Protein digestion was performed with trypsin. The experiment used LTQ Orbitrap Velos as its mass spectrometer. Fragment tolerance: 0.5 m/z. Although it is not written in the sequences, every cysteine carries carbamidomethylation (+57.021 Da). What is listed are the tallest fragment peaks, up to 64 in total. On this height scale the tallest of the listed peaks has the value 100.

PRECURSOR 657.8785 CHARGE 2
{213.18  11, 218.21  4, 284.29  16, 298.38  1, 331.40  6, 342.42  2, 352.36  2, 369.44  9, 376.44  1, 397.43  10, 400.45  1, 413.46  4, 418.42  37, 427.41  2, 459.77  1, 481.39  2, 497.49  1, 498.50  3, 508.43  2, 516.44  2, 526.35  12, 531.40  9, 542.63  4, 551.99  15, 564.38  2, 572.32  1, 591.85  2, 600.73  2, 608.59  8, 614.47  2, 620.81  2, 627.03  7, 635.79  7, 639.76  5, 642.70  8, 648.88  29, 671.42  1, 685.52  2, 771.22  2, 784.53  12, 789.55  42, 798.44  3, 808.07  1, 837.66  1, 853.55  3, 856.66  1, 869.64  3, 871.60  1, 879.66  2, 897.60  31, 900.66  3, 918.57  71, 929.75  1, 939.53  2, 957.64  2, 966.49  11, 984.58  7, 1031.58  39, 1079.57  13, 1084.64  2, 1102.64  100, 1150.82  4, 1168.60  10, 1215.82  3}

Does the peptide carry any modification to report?
No, none to report.

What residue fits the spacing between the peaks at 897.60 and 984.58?
Observed difference: 86.98. Matching residue: serine (S). Residue mass: 87.03.

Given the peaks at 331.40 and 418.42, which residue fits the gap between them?
With a residue mass of 87.03, serine (S) matches the gap of 87.02.

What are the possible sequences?
- VLALEEELSIAK, probability 0.99

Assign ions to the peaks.
213.18 → b2
218.21 → y2
284.29 → b3
331.40 → y3
369.44 → a4
397.43 → b4
418.42 → y4
498.50 → a5
508.43 → b5-H2O
526.35 → b5
531.40 → y5
551.99 → y10++
608.59 → y11++
648.88 → prec-H2O++
784.53 → b7
789.55 → y7
869.64 → a8
879.66 → b8-H2O
897.60 → b8
900.66 → y8-H2O
918.57 → y8
966.49 → b9-H2O
984.58 → b9
1031.58 → y9
1079.57 → b10-H2O
1102.64 → y10
1150.82 → b11-H2O
1168.60 → b11
1215.82 → y11

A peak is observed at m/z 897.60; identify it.
The peak at m/z 897.60 is assigned to b8, which represents the first 8 residues (VLALEEEL), charge 1+.

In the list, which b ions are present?
b2, b3, b4, b5, b7, b8, b9 and b11.

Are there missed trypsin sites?
No, none.